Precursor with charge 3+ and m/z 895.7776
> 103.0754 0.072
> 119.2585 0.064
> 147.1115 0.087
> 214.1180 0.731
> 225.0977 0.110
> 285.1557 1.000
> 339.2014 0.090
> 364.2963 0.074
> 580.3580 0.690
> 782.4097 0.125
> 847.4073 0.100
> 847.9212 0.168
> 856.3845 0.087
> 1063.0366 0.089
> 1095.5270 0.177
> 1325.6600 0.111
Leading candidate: VNAVNPTVVM(+15.99)TSMGQATWSDPHKAK
Assignment confidence: low
Alternative assignments: VNAVNPTVVMTSM(+15.99)GQATWSDPHKAK (low)
Positional isomers that this scan does not fully resolve.
Source protein: L-xylulose reductase (DCXR, Q7Z4W1); Position in protein: 174-198; Species: Homo sapiens; Measured neutral mass: 2684.311 Da
What each peak is for the first candidate:
147.1115	y1
214.1180	b2
285.1557	b3
580.3580	y5
782.4097	y7
1325.6600	y12

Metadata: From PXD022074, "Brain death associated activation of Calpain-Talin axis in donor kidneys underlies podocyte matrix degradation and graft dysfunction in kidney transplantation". Sample organism: Homo sapiens. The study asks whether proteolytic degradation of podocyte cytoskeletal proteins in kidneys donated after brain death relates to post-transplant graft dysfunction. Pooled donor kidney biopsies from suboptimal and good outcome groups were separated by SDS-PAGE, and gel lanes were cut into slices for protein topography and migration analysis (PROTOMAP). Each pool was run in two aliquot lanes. Sample conditions: run type: fraction series; material: kidney cortex biopsy, pooled; fraction: gel slice 19. The peptides come from proteins digested with trypsin. Data were collected on Q Exactive HF.